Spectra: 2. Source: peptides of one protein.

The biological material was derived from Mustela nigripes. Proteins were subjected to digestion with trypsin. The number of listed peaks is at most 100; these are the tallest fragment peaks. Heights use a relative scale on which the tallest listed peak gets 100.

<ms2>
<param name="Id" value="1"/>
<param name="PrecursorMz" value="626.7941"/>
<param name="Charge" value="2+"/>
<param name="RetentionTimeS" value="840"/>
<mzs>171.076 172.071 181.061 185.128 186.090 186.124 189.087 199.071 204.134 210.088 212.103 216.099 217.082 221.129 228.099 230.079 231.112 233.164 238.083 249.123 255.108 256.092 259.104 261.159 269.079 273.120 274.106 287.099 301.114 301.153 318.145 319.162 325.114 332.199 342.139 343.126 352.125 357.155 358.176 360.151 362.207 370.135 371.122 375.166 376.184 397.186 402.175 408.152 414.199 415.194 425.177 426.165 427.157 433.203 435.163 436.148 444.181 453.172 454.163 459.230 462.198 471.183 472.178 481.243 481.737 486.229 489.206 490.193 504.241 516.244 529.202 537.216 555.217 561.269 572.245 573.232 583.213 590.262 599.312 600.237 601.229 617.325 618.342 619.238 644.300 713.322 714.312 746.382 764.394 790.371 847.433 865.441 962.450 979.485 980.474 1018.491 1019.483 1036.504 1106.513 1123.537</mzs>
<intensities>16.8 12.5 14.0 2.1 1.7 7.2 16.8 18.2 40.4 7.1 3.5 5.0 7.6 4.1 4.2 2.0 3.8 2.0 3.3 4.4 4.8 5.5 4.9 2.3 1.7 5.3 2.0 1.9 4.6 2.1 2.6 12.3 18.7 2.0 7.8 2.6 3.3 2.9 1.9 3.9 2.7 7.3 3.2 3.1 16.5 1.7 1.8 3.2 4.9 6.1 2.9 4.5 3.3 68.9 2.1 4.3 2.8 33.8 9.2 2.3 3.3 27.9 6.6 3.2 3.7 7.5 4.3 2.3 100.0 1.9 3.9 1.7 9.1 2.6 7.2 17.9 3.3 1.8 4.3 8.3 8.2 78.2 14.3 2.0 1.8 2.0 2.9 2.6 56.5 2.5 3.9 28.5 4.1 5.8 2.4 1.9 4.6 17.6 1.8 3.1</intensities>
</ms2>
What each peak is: 204.134 -> y2 +GK, 319.162 -> y3 +N(deam), 376.184 -> y4 +G, 433.203 -> y5 +G, 504.241 -> y6 +A, 617.325 -> y7 +L, 764.394 -> y8 +F, 865.441 -> y9 +T, 979.485 -> y10 +N, 1036.504 -> y11 +G, 1123.537 -> y12 +S, 217.082 -> b2 +ES, 274.106 -> b3 +G, 186.124 -> y2-H2O, 301.153 -> y3-H2O, 847.433 -> y9-H2O, 962.450 -> y10-NH3, 481.243 -> y10-H2O²⁺, 481.737 -> y10-NH3²⁺, 1018.491 -> y11-H2O, 1019.483 -> y11-NH3, 1106.513 -> y12-NH3, 199.071 -> b2-H2O, 256.092 -> b3-H2O, 370.135 -> b4-H2O, 371.122 -> b4-NH3, 471.183 -> b5-H2O, 619.238 -> b6-NH3, 189.087 -> a2, 172.071 -> internal GN, 185.128 -> internal LA, 216.099 -> internal NT, 221.129 -> internal TF-CO, 230.079 -> internal GGN(deam), 231.112 -> internal TF-H2O, 233.164 -> internal FL-CO, 249.123 -> internal TF, 255.108 -> internal GNT-H2O, 259.104 -> internal SGN, 261.159 -> internal FL, 273.120 -> internal GNT, 287.099 -> internal GGN(deam)G, 301.114 -> internal AGGN(deam), 332.199 -> internal FLA, 360.151 -> internal SGNT, 362.207 -> internal TFL
Hits: {"ESGNTFLAGGN(deam)GK": "99%"}

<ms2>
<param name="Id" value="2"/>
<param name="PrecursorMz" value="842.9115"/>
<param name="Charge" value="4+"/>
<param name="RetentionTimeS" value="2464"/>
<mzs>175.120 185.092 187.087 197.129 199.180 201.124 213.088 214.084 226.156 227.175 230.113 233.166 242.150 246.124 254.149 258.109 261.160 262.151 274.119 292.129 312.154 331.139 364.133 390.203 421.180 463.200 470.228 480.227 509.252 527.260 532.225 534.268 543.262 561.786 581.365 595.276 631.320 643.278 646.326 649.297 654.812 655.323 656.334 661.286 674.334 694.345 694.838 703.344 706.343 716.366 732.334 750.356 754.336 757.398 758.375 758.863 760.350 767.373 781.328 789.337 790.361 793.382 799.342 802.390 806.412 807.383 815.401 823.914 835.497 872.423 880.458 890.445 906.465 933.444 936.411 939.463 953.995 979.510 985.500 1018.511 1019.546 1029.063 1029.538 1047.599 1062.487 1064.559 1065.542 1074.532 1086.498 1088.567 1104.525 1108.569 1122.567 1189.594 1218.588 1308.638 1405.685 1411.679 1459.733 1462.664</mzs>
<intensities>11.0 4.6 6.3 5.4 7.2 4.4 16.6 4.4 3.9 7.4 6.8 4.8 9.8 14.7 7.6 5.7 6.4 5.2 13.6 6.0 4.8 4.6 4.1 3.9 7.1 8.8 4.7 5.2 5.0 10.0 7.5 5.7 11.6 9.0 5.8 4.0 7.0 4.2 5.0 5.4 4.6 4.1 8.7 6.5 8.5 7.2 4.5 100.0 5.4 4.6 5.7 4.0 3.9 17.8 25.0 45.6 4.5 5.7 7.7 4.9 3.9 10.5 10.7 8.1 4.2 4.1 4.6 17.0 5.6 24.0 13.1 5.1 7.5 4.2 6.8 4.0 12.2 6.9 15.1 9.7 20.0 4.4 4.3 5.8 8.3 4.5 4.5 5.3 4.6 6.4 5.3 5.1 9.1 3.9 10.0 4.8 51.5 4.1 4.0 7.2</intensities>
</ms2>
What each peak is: 175.120 -> y1 +R, 543.262 -> y5, 757.398 -> y7 +TI, 872.423 -> y8 +D, 985.500 -> y9 +I, 1122.567 -> y10 +H, 561.786 -> y10²⁺, 1308.638 -> y12 +GE, 654.812 -> y12²⁺, 1405.685 -> y13 +P, 703.344 -> y13²⁺, 767.373 -> y14²⁺ +Q, 823.914 -> y15²⁺ +L, 880.458 -> y16²⁺ +L, 953.995 -> y17²⁺ +F, 1018.511 -> y18²⁺ +E, 274.119 -> b2 +SW, 331.139 -> b3 +G, 527.260 -> b5 +PV, 674.334 -> b6 +F, 802.390 -> b8 +GA, 1104.525 -> b12, 1462.664 -> b15 +TQE, 694.345 -> y13-H2O²⁺, 694.838 -> y13-NH3²⁺, 758.375 -> y14-H2O²⁺, 758.863 -> y14-NH3²⁺, 815.401 -> y15-NH3²⁺, 509.252 -> b5-H2O, 1086.498 -> b12-H2O, 246.124 -> a2, 197.129 -> internal PV, 199.180 -> internal LL-CO, 201.124 -> internal IS, 227.175 -> internal LL, 230.113 -> internal TQ, 233.166 -> internal FL-CO, 242.150 -> internal LQ, 254.149 -> internal GPV, 258.109 -> internal QE, 261.160 -> internal FL, 390.203 -> internal EFL, 421.180 -> internal PGEH, 534.268 -> internal PGEHI, 649.297 -> internal PGEHID
Hits: {"SWGPVFGASGGTTQEFLLQPGEHIDTISGSHR": "99%"}

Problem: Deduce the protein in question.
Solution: Zymogen granule protein 16 homolog B (ZG16B, A0A8U0SUI6, Mustela putorius).

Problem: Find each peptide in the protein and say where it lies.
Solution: SWGPVFGASGGTTQEFLLQPGEHIDTISGSHR (60-91), ESGNTFLAGGNGK (112-124).

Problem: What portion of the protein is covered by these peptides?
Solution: Coverage by residue: 45 of 167 (27%).